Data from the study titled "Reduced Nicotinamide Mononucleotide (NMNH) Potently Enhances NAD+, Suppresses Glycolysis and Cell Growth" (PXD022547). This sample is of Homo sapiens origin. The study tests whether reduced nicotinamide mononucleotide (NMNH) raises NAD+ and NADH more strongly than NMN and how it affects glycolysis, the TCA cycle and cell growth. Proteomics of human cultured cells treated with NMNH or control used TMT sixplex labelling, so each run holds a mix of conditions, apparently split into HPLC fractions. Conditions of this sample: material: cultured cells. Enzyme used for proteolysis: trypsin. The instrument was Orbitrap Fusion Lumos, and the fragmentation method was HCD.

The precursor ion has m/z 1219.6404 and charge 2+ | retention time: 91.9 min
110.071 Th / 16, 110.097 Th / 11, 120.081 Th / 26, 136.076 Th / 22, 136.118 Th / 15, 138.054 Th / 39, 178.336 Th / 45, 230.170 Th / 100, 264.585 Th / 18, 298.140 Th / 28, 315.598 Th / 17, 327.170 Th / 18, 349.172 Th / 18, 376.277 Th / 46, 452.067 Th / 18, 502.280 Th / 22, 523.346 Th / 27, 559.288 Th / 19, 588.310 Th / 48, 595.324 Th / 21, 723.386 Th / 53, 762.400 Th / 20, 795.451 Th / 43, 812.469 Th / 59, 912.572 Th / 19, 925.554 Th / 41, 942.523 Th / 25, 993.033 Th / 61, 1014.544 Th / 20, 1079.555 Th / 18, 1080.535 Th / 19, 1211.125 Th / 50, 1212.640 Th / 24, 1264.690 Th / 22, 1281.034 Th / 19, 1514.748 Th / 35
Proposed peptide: [TMT6plex]-TTYQIENFAQAFGSQFK[TMT6plex] (0.99)
Modifications: a TMT 6/10/11-plex tag on the N-terminus and a TMT 6/10/11-plex tag on K17 | Calculated mass: 2437.2684 Da | Mass error: -0.9 ppm | Matched intensity: 41% | Source protein: Zinc finger protein 281 (ZNF281, Q9Y2X9) | Protein's organism: Homo sapiens | Order not shown by the fragments: T1-Y3, I5-N7, A9-A11, G13-Q15
Ions assigned:
- 230.170: whole tag
- 723.386: b4
- 1211.125: p-NH3++
- 376.277: y1
- 795.451: y5
- 523.346: y2
- 120.081: F immonium
- 942.523: y6
- 1212.640: y9
- 136.076: Y immonium
- 595.324: b3
- 1079.555: b7